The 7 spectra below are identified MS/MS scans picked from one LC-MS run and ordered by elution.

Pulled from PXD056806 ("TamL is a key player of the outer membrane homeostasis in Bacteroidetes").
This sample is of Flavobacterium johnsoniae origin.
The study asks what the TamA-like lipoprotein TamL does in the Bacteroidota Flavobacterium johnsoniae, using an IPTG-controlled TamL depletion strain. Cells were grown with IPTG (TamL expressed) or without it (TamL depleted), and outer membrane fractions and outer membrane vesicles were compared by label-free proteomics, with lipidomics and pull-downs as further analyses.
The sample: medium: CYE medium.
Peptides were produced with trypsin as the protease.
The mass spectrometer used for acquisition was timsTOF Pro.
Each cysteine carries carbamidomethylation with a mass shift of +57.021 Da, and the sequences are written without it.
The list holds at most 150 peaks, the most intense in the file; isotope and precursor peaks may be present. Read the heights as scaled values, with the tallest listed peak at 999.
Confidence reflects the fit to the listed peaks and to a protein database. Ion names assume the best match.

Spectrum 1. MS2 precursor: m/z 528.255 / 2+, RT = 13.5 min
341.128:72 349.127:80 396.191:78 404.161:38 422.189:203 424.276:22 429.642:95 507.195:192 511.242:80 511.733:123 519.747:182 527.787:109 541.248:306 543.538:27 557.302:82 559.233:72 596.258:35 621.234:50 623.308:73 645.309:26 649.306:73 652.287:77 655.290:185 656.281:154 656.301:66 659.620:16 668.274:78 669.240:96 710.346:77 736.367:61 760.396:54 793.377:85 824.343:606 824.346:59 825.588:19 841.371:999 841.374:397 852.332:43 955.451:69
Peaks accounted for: 541.25 y4, 655.29 y5, 841.37 y6, 824.34 y6-NH3, 519.75 precursor-NH3 2+
Proposed peptide: TIWNNHDR
How sure: 90%
Precursor neutral mass: 1054.495 Da

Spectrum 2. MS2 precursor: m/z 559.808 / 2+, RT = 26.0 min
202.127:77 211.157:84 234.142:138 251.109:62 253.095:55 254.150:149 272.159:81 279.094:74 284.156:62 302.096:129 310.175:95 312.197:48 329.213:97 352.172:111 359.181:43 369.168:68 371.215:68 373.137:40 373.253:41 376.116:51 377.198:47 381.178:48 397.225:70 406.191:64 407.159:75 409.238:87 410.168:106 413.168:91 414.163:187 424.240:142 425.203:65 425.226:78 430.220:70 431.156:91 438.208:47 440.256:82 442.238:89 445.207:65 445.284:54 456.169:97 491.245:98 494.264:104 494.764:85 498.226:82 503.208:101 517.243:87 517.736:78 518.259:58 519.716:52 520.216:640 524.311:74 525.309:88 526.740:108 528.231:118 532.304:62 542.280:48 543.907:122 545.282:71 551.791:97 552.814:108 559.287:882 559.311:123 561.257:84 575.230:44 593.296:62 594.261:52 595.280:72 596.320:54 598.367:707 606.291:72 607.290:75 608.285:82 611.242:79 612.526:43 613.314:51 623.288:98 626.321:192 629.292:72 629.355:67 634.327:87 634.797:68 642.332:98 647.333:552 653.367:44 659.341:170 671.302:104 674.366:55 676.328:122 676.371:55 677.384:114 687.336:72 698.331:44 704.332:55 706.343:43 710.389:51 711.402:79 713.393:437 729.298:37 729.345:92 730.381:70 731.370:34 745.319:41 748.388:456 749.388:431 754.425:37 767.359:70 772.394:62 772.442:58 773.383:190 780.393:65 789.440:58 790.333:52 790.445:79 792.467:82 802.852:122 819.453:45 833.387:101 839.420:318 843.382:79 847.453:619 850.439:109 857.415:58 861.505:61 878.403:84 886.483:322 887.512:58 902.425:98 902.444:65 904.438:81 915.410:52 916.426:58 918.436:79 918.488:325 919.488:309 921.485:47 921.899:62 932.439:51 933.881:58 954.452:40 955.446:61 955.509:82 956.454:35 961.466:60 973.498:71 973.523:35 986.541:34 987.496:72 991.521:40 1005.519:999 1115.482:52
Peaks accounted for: 445.28 y4, 532.30 y5, 647.33 y6, 748.39 y7, 847.45 y8, 918.49 y9, 1005.52 y10, 272.16 b3, 730.38 y7-H2O, 987.50 y10-H2O, 494.26 y10-H2O 2+, 254.15 b3-H2O, 494.76 y10-H2O 2+ isotope, 749.39 y7 isotope, 919.49 y9 isotope
Proposed peptide: ISAVTDSQLGK
How sure: 99%
Precursor neutral mass: 1117.601 Da

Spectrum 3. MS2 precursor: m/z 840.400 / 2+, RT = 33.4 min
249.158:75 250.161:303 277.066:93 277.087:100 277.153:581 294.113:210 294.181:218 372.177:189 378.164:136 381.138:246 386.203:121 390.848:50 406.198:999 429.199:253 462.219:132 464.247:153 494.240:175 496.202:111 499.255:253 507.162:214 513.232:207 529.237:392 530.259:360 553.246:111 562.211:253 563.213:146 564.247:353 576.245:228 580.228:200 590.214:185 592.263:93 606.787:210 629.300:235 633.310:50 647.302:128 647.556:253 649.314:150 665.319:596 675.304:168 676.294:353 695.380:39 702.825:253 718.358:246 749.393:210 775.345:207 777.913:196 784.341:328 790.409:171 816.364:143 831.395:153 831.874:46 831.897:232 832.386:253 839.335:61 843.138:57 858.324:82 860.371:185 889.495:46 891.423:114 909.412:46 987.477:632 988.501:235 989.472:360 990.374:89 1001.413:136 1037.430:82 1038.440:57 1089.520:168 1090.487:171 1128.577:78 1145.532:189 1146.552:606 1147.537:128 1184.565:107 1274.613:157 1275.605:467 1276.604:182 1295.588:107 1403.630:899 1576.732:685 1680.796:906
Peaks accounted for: 530.26 y4, 987.48 y9, 494.24 y9 2+, 1145.53 y11, 1274.61 y12, 1403.63 y13, 277.15 b2, 406.20 b3, 592.26 b5, 891.42 b8, 513.23 y4-NH3, 775.35 y14-NH3 2+, 675.30 b6-H2O, 1295.59 b12-H2O, 249.16 a2, 831.40 precursor-H2O 2+, 831.87 precursor-NH3 2+, 831.90 precursor-H2O 2+ isotope
Proposed peptide: IYEEGTPTGTTYYGK
How sure: 99%
Precursor neutral mass: 1678.785 Da

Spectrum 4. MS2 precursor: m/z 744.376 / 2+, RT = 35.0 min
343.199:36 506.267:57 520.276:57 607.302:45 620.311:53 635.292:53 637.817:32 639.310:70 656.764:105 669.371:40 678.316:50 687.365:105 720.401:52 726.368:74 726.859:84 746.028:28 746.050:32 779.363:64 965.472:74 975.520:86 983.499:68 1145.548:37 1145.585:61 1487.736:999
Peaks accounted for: 639.31 y6, 1145.55 y10, 343.20 b3, 506.27 b4, 635.29 b5, 965.47 y9-NH3, 1487.74 precursor
Proposed peptide: DVKYEITGNYTGK
How sure: 90%
Precursor neutral mass: 1486.737 Da

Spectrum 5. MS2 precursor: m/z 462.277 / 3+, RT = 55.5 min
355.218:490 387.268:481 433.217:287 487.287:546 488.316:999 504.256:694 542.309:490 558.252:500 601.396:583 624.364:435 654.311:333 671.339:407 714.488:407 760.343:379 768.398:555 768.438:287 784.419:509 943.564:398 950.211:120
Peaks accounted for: 387.27 y3, 488.32 y4, 601.40 y5, 714.49 y6, 943.56 y8, 671.34 b6, 784.42 b7, 654.31 b6-NH3
Proposed peptide: IAEKNDLITLVR
How sure: 90%
Precursor neutral mass: 1383.809 Da

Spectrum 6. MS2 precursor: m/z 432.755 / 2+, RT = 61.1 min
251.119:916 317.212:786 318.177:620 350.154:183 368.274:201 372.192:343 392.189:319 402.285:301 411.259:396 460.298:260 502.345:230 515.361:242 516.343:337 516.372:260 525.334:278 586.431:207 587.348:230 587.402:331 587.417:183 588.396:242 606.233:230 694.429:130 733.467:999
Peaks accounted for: 515.36 y5, 733.47 y7, 350.15 b3, 251.12 a2
Proposed peptide: MFAVVLGK
How sure: 85%
Precursor neutral mass: 863.495 Da

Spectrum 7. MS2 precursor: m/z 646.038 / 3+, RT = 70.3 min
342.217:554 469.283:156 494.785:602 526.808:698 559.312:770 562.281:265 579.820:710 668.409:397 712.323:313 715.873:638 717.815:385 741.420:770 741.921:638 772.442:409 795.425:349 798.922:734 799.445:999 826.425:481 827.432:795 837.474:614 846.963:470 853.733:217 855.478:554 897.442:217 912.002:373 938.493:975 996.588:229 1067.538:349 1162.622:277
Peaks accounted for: 559.31 y5, 772.44 y7, 741.42 y14 2+, 798.92 y15 2+, 855.48 y16 2+, 912.00 y17 2+, 668.41 b6, 342.22 y3-NH3, 846.96 y16-NH3 2+, 741.92 y14 2+ isotope
Proposed peptide: ILIDGRPSQAINVAEALR
How sure: 90%
Precursor neutral mass: 1935.092 Da